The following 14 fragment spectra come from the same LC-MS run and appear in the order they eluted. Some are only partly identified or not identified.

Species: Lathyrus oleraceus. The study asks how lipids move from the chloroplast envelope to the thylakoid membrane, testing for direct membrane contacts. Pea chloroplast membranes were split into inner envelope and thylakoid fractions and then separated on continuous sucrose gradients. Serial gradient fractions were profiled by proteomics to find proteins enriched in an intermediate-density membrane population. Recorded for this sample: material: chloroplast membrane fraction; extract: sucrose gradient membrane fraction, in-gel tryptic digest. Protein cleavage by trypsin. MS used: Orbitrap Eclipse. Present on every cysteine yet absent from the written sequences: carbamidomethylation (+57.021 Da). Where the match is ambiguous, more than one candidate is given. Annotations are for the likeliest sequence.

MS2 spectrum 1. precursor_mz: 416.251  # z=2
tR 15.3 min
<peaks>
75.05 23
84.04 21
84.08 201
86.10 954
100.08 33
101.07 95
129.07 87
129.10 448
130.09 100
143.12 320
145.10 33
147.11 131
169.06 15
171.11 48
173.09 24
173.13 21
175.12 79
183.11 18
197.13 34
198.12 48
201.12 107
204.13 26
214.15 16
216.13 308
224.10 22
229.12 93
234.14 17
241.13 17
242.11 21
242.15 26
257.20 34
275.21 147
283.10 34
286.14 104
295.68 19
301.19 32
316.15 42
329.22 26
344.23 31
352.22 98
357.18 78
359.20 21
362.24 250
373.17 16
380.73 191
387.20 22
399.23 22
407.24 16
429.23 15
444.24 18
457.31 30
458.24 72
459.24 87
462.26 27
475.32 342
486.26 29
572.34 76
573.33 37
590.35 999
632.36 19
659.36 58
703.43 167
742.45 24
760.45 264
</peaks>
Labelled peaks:
mz,ion
147.11,y1
275.21,y2
362.24,y3
475.32,y4
590.35,y5
295.68,y5²⁺
703.43,y6
352.22,y6²⁺
760.45,y7
380.73,y7²⁺
129.07,b2
242.15,b3
357.18,b4
129.10,y1-H2O
130.09,y1-NH3
257.20,y2-H2O
344.23,y3-H2O
457.31,y4-H2O
572.34,y5-H2O
573.33,y5-NH3
742.45,y7-H2O
101.07,a2
214.15,a3
407.24,precursor-H2O²⁺
143.12,internal GI-CO
171.11,internal GI
173.13,internal LS-CO
183.11,internal LS-H2O
198.12,internal SK-H2O
201.12,internal LS
216.13,internal SK
229.12,internal ID
286.14,internal GID
316.15,internal DLS
329.22,internal LSK
429.23,internal IDLS
444.24,internal DLSK
84.08,immonium K-NH3
86.10,immonium L/I
Possible sequences:
1. AGIDLSKK (prob. 99%)
Bonds covered: 7 of 7
Neutral mass: 830.487 Da

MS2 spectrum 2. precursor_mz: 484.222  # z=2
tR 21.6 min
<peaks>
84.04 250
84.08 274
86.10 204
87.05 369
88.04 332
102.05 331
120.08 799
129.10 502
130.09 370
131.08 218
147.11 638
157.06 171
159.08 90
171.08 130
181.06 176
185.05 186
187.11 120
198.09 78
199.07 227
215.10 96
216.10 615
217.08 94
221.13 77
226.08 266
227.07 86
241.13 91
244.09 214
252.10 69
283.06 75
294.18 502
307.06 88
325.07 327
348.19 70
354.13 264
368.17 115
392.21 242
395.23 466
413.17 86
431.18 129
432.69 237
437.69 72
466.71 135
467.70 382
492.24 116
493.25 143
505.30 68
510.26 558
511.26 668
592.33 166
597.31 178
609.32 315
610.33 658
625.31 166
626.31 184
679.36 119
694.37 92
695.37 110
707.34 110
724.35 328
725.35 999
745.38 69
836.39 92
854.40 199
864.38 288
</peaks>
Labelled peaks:
mz,ion
147.11,y1
294.18,y2
395.23,y3
510.26,y4
609.32,y5
724.35,y6
244.09,b2
129.10,y1-H2O
130.09,y1-NH3
492.24,y4-H2O
226.08,b2-H2O
227.07,b2-NH3
87.05,a1
216.10,a2
431.18,internal DVDT
84.04,immonium E-H2O
84.08,immonium K-NH3
88.04,immonium D
102.05,immonium E
120.08,immonium F
Possible sequences:
1. NEDVDTFK (prob. 99%)
Bonds covered: 6 of 7
Neutral mass: 966.429 Da

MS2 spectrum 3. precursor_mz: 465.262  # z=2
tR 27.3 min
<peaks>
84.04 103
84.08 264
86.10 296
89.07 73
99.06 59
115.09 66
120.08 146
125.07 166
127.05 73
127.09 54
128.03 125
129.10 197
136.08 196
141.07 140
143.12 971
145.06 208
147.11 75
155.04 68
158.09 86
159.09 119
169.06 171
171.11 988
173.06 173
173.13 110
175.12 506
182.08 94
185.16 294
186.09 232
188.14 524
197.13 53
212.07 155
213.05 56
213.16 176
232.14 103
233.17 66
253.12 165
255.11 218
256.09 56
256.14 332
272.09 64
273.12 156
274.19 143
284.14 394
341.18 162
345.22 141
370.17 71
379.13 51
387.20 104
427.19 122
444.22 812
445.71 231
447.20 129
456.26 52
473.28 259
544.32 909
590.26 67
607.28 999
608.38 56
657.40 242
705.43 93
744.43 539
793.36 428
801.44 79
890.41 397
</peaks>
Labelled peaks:
mz,ion
175.12,y1
232.14,y2
345.22,y3
473.28,y4
544.32,y5
657.40,y6
744.43,y7
186.09,b2
273.12,b3
169.06,b2-NH3
255.11,b3-H2O
256.09,b3-NH3
158.09,a2
456.26,precursor-H2O²⁺
84.04,immonium Q-NH3
86.10,immonium L/I
Possible sequences:
1. ANSLAQLGR (prob. 99%)
Bonds covered: 7 of 8
Neutral mass: 928.509 Da

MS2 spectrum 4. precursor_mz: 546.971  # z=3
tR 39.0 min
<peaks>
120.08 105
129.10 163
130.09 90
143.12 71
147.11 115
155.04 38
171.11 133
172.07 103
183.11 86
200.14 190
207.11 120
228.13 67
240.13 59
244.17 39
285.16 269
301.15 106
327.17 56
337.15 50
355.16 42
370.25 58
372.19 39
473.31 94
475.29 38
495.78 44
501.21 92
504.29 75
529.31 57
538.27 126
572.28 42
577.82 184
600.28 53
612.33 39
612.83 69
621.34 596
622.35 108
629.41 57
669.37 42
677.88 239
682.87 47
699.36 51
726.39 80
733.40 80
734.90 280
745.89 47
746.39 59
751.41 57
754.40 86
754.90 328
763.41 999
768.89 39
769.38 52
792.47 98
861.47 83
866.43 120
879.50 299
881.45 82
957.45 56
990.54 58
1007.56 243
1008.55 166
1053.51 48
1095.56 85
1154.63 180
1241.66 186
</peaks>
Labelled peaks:
mz,ion
147.11,y1
473.31,y4
629.41,y5
792.47,y6
879.50,y7
1007.56,y8
504.29,y8²⁺
1154.63,y9
577.82,y9²⁺
1241.66,y10
621.34,y10²⁺
677.88,y11²⁺
734.90,y12²⁺
763.41,y13²⁺
171.11,b2
285.16,b3
129.10,y1-H2O
130.09,y1-NH3
990.54,y8-NH3
495.78,y8-NH3²⁺
612.33,y10-H2O²⁺
612.83,y10-NH3²⁺
726.39,y12-NH3²⁺
754.40,y13-H2O²⁺
754.90,y13-NH3²⁺
143.12,a2
172.07,internal GN
200.14,internal NL-CO
228.13,internal NL
372.19,internal GNLS
120.08,immonium F
Possible sequences:
1. IGNLSFQSYRPTKK (prob. 99%)
Bonds covered: 11 of 13
Neutral mass: 1637.891 Da

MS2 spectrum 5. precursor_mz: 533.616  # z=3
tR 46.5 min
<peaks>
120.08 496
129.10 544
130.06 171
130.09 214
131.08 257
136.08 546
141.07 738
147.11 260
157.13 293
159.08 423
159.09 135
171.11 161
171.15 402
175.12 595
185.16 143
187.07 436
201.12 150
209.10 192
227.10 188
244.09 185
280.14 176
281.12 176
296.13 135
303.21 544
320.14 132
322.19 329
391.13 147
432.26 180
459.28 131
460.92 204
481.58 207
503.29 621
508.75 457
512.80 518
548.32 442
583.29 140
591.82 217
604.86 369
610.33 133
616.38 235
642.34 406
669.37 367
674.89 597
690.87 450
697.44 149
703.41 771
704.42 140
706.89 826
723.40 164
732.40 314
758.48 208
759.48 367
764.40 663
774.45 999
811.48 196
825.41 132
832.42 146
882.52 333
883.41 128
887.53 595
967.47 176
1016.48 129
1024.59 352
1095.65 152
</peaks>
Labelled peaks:
mz,ion
175.12,y1
303.21,y2
432.26,y3
503.29,y4
616.38,y5
703.41,y6
774.45,y7
887.53,y8
1024.59,y9
512.80,y9²⁺
548.32,y10²⁺
604.86,y11²⁺
706.89,y13²⁺
764.40,y14²⁺
187.07,b2
244.09,b3
391.13,b4
669.37,y12-H2O²⁺
674.89,y13-CH4SO²⁺
732.40,y14-CH4SO²⁺
159.08,a2
201.12,internal SL
209.10,internal AH
322.19,internal IAH
Possible sequences:
1. ADGM[Oxidation]IAHLASLAEKR (prob. 99%)
Bonds covered: 14 of 14
Neutral mass: 1597.826 Da

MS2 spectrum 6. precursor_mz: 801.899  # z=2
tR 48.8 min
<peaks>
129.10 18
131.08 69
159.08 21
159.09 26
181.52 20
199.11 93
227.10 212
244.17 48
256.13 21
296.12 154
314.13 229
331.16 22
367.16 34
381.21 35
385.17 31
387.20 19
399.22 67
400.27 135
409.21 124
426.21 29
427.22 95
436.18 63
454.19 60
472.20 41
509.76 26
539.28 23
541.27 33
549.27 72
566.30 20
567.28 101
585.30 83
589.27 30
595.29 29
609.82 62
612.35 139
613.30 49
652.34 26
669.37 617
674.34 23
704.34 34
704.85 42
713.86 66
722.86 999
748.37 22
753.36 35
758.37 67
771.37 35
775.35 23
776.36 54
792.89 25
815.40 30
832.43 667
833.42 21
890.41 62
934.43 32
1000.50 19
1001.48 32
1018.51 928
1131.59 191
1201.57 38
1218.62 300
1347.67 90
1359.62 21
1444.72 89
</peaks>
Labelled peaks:
mz,ion
244.17,y2
400.27,y3
612.35,y5
669.37,y6
832.43,y7
1018.51,y8
509.76,y8²⁺
1131.59,y9
566.30,y9²⁺
1218.62,y10
609.82,y10²⁺
1347.67,y11
674.34,y11²⁺
1444.72,y12
722.86,y12²⁺
159.08,b2
256.13,b3
385.17,b4
472.20,b5
771.37,b7
934.43,b8
1359.62,b12
129.10,y1-H2O
652.34,y6-NH3
815.40,y7-NH3
1000.50,y8-H2O
1001.48,y8-NH3
713.86,y12-H2O²⁺
367.16,b4-H2O
454.19,b5-H2O
567.28,b6-H2O
753.36,b7-H2O
131.08,a2
792.89,precursor-H2O²⁺
199.11,internal PE-CO
227.10,internal PE
296.12,internal PES-H2O
314.13,internal PES
387.20,internal SIW
426.21,internal GPDR
427.22,internal PESI
613.30,internal PESIW
776.36,internal PESIWY
159.09,immonium W
Possible sequences:
1. SAPESIWYGPDRPK (prob. 99%)
Bonds covered: 10 of 13
Neutral mass: 1601.783 Da

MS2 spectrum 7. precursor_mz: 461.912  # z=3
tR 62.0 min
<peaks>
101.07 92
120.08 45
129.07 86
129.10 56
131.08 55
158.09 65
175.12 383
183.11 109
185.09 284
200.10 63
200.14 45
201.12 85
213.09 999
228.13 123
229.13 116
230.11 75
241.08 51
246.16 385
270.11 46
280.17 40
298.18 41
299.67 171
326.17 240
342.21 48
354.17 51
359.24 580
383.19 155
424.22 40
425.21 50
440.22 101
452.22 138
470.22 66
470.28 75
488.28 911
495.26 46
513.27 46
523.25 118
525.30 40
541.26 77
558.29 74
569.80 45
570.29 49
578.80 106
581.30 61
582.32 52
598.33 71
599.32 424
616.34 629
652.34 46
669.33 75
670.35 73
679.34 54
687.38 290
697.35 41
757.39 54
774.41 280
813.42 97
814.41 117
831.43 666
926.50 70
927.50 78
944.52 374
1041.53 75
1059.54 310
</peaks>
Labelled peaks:
mz,ion
175.12,y1
246.16,y2
359.24,y3
488.28,y4
616.34,y5
687.38,y6
774.41,y7
831.43,y8
944.52,y9
1059.54,y10
578.80,y11²⁺
129.07,b2
228.13,b3
440.22,b5
697.35,b8
158.09,y1-NH3
229.13,y2-NH3
342.21,y3-NH3
470.28,y4-H2O
598.33,y5-H2O
599.32,y5-NH3
299.67,y5-H2O²⁺
670.35,y6-NH3
757.39,y7-NH3
813.42,y8-H2O
814.41,y8-NH3
926.50,y9-H2O
927.50,y9-NH3
1041.53,y10-H2O
569.80,y11-H2O²⁺
570.29,y11-NH3²⁺
679.34,b8-H2O
101.07,a2
200.14,a3
185.09,internal PD-CO
200.10,internal AQ
213.09,internal PD
326.17,internal PDL
383.19,internal PDLG
541.26,internal PDLGSA
Possible sequences:
1. AGVPDLGSAQELAR (prob. 99%)
Bonds covered: 12 of 13
Neutral mass: 1382.714 Da

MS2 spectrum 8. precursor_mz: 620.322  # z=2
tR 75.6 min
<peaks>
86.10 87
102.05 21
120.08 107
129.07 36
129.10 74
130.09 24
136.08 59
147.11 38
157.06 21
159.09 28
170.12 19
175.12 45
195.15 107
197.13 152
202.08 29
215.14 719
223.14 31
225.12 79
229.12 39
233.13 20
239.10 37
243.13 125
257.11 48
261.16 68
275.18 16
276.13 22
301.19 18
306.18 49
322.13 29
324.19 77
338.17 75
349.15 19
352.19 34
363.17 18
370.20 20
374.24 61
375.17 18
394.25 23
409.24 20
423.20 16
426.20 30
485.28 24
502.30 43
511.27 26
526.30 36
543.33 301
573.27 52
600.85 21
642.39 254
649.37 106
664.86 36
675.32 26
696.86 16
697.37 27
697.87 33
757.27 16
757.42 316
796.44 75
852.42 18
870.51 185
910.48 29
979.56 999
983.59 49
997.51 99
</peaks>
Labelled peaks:
mz,ion
147.11,y1
261.16,y2
374.24,y3
502.30,y4
649.37,y5
796.44,y6
910.48,y7
997.51,y8
243.13,b2
129.10,y1-H2O
130.09,y1-NH3
485.28,y4-NH3
225.12,b2-H2O
426.20,b4-H2O
573.27,b5-H2O
102.05,a1
215.14,a2
349.15,internal SNF
423.20,internal FFQ
86.10,immonium L/I
120.08,immonium F
Possible sequences:
1. ELSNFFQINK (prob. 99%)
Bonds covered: 8 of 9
Neutral mass: 1238.629 Da

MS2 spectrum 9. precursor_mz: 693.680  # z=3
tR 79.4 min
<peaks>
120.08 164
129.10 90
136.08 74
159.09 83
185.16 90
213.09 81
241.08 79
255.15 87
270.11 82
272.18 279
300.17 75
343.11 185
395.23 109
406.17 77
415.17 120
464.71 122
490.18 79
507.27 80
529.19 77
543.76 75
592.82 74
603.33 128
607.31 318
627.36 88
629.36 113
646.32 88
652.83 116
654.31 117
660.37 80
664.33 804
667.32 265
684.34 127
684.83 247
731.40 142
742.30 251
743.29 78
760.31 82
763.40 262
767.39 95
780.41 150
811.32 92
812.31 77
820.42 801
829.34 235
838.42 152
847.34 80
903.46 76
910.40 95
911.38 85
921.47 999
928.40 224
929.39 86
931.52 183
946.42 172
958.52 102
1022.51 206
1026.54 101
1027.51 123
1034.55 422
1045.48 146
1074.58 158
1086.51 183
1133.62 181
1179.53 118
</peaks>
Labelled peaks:
mz,ion
395.23,y3
607.31,y5
664.33,y6
763.40,y7
820.42,y8
921.47,y9
1034.55,y10
1133.62,y11
660.37,y13²⁺
760.31,b7
847.34,b8
946.42,b9
1045.48,b10
129.10,y1-H2O
646.32,y6-H2O
903.46,y9-H2O
241.08,b2-H2O
529.19,b5-H2O
742.30,b7-H2O
743.29,b7-NH3
829.34,b8-H2O
928.40,b9-H2O
929.39,b9-NH3
213.09,internal PD
270.11,internal GPD
120.08,immonium F
Possible sequences:
1. EESNSNVSVVITGVGPDFTK (prob. 99%)
Bonds covered: 10 of 19
Neutral mass: 2078.018 Da

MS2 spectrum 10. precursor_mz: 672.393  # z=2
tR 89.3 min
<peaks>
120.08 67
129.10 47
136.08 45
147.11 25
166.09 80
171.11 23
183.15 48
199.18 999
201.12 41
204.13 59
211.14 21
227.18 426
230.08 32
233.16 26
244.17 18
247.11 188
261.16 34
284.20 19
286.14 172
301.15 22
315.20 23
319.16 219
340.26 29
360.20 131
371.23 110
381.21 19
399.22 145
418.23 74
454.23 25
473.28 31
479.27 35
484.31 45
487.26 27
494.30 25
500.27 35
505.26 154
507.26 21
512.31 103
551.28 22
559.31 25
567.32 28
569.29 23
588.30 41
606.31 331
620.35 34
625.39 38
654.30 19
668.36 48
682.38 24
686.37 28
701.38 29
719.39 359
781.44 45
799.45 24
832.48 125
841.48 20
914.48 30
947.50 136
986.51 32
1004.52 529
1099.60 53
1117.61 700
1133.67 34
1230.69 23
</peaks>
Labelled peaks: -
Possible sequences: unassigned
Neutral mass: 1342.771 Da

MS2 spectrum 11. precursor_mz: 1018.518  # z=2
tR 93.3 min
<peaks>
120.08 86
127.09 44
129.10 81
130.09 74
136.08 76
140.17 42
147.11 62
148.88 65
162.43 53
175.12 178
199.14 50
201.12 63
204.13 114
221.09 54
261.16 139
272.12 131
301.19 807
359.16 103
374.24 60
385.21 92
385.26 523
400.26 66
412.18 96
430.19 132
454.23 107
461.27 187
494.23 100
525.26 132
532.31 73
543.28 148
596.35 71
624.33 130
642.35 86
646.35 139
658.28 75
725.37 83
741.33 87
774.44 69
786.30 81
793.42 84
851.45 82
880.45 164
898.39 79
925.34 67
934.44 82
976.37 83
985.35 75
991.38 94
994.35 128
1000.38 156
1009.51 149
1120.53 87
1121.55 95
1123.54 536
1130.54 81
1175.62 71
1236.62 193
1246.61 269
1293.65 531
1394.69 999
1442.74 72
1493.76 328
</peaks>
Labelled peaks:
mz,ion
147.11,y1
261.16,y2
374.24,y3
461.27,y4
532.31,y5
646.35,y6
793.42,y7
880.45,y8
1123.54,y10
1236.62,y11
1293.65,y12
1394.69,y13
1493.76,y14
430.19,b5
543.28,b6
642.35,b7
129.10,y1-H2O
130.09,y1-NH3
412.18,b5-H2O
525.26,b6-H2O
624.33,b7-H2O
201.12,internal VT
272.12,internal VGD
359.16,internal SVGD
385.21,internal VGDL
120.08,immonium F
Possible sequences:
1. ASVGDLVTGINESFNASINK (prob. 99%)
Bonds covered: 14 of 19
Neutral mass: 2035.021 Da

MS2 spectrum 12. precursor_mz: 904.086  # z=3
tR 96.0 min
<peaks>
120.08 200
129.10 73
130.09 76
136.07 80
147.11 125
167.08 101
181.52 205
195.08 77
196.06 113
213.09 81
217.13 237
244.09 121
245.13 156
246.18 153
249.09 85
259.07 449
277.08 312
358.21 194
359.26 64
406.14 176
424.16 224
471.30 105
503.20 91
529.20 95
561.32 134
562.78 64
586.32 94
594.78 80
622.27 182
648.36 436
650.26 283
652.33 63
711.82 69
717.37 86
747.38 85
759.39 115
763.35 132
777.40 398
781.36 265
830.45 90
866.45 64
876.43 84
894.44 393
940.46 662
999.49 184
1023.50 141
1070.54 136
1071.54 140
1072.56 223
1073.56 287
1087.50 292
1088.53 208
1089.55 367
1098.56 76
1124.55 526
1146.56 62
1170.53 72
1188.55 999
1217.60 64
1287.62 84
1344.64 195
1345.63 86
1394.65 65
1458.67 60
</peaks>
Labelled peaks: -
Possible sequences: not identified
Neutral mass: 2709.236 Da
Part of the spectrum fits: EM[Oxidation]FPFLIDQNNGVTM[Oxidation]YESSDIVK (3+, m/z 903.75): y1 147.11, y2 246.18, b2 277.08, y3 359.26, b3 424.16, y5 561.32, y6 648.36, y7 777.40, b6 781.36, b7 894.44, y8 940.46, y9 1087.50, y10 1188.55, y11 1287.62, y12 1344.64, y13 1458.67

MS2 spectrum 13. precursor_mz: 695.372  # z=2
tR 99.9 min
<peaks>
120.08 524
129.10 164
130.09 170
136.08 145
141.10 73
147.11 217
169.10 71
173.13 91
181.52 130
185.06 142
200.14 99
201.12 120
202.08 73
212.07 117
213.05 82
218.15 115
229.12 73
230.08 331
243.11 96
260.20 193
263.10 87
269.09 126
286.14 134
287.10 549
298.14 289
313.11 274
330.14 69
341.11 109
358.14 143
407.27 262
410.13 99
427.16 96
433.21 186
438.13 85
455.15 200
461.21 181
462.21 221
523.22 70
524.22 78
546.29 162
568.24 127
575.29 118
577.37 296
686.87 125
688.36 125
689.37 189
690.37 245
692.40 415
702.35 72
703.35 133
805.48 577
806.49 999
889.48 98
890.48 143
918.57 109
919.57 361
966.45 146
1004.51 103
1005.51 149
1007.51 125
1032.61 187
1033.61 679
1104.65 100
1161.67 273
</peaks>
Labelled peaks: -
Possible sequences: unidentified
Neutral mass: 1388.729 Da

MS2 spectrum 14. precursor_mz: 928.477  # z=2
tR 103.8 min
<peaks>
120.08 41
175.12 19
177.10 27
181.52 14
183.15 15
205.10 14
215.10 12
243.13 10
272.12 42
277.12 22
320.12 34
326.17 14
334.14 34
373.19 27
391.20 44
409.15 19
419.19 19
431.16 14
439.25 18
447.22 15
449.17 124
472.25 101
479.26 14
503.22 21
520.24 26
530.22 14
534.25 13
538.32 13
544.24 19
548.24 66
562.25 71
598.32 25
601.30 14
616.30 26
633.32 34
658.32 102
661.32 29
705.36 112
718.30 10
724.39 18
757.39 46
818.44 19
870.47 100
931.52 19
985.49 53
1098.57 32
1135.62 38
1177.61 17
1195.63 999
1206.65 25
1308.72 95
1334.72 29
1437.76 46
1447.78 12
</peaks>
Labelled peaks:
mz,ion
175.12,y1
472.25,y4
601.30,y5
658.32,y6
757.39,y7
870.47,y8
985.49,y9
1098.57,y10
1195.63,y11
598.32,y11²⁺
1308.72,y12
1437.76,y13
215.10,b2
272.12,b3
419.19,b4
548.24,b5
661.32,b6
1177.61,y11-H2O
530.22,b5-H2O
391.20,a4
520.24,a5
633.32,a6
177.10,internal GF-CO
205.10,internal GF
243.13,internal EI
277.12,internal FE
320.12,internal DGF
326.17,internal PLD
334.14,internal GFE
439.25,internal IPLD
447.22,internal GFEI
449.17,internal DGFE
538.32,internal PLDLV
120.08,immonium F
Possible sequences:
1. VDGFEIPLDLVGEPAER (prob. 99%)
Bonds covered: 13 of 16
Neutral mass: 1854.939 Da